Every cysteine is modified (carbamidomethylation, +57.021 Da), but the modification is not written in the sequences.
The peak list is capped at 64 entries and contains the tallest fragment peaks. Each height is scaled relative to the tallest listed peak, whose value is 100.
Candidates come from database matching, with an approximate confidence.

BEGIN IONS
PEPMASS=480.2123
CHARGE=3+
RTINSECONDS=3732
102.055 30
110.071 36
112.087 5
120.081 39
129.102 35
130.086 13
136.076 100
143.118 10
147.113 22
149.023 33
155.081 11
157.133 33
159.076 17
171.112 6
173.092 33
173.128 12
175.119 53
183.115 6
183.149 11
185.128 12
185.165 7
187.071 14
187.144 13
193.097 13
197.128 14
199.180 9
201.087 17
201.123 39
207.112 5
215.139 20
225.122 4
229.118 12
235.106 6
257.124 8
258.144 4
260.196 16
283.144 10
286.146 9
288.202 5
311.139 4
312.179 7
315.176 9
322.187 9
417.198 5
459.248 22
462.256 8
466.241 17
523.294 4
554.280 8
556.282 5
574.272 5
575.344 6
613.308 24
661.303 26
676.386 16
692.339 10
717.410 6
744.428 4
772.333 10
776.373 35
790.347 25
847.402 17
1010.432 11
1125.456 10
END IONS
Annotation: y1 (175.119), y2 (312.179), y3 (459.248), y4 (574.272), y5 (661.303), y6 (790.347), y8 (1010.432), y9 (1125.456), b2 (201.087), y6-H2O (772.333), a2 (173.092), Imm-E (102.055), Imm-H (110.071), Imm-R-NH3 (112.087), Imm-F (120.081), Imm-Y (136.076)
Possible identities:
1. AEIDGYESDFHR: 99%
Modified residues: none; Precursor error: -0.7 ppm; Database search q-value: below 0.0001; Protein match: Spectrin beta chain (A0A3Q0KNV9); Species: Schistosoma mansoni

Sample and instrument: The material is from Schistosoma mansoni. Sample conditions: material: male head; time: adult, 45 days after mouse infection; sex: male. Protein cleavage by trypsin.